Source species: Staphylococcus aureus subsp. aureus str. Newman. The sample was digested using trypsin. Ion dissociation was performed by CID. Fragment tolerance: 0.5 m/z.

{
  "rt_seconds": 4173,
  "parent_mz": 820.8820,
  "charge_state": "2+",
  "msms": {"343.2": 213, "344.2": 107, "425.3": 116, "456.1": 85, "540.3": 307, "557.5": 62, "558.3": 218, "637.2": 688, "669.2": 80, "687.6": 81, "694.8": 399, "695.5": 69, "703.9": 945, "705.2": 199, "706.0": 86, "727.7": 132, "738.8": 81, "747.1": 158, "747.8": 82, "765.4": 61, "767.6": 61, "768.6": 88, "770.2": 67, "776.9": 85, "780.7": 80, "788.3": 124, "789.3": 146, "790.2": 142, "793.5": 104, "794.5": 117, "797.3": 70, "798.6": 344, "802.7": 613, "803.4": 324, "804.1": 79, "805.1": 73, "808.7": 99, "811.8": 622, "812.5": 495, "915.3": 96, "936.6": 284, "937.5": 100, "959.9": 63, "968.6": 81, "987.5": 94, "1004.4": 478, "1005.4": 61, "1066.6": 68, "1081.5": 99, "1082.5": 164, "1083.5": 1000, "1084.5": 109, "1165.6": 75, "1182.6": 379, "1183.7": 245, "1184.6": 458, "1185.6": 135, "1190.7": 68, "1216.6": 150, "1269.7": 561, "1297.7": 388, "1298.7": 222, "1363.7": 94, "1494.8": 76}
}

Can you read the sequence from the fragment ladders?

The 2+ precursor at m/z 820.8820 corresponds to a neutral mass of 1639.749 Da.

y ladder as read from the C-terminus, with water plus a proton (19.018) as the base:
y? 425.3: +406.3 = an unassigned stretch
y? 540.3: +115.0 = D
y? 637.2: +96.9 = P
y? 765.4: +128.2 = K/Q
y? 936.6: +171.2 = a gap (could be G + N, in either order)
y? 1083.5: +146.9 = F
y? 1182.6: +99.1 = V
y? 1269.7: +87.1 = S
Final y -> MH+: 371.1 = an unassigned stretch

b ions in order from the N-terminus, measured from a proton (1.007):
b? 558.3: +557.3 = an unassigned stretch
b? 705.2: +146.9 = F
b? 1004.4: +299.2 = a gap (could be L/I + W, in either order)
b? 1216.6: +212.2 = a gap (could be D + P, or L/I + V, in either order)
b? 1363.7: +147.1 = F
b? 1494.8: +131.1 = M
The whole peptide (MH+ - H2O) lies 127.9 above the last b ion, matching K/Q

Sequence with mass gaps: (371.1 Da)SVF(171.2 Da)(K/Q)PDFM(K/Q).

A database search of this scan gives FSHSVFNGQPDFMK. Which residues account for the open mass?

FSH accounts for the 371.1 gap (calc. 371.159).
NG accounts for the 171.2 gap (calc. 171.064).
Its calculated mass is 1639.745 Da, and the precursor gives 1639.749.

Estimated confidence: confident
Fragment assignments: y(3) 425.3, y(4) 540.3, y(5) 637.2, y(6) 765.4, y(8) 936.6, y(9) 1083.5, y(10) 1182.6, y(11) 1269.7, y(12)^2 703.9, b(5) 558.3, b(6) 705.2, b(9) 1004.4, b(11) 1216.6, b(12) 1363.7, b(13) 1494.8, y(9)-NH3 1066.6, y(10)-NH3 1165.6, b(9)-NH3 987.5, b(13)^2 or y(13)^2 747.8, prec-H2O^2 811.8, y(8) 13C 937.5, b(9) 13C 1005.4, y(10) 13C 1183.7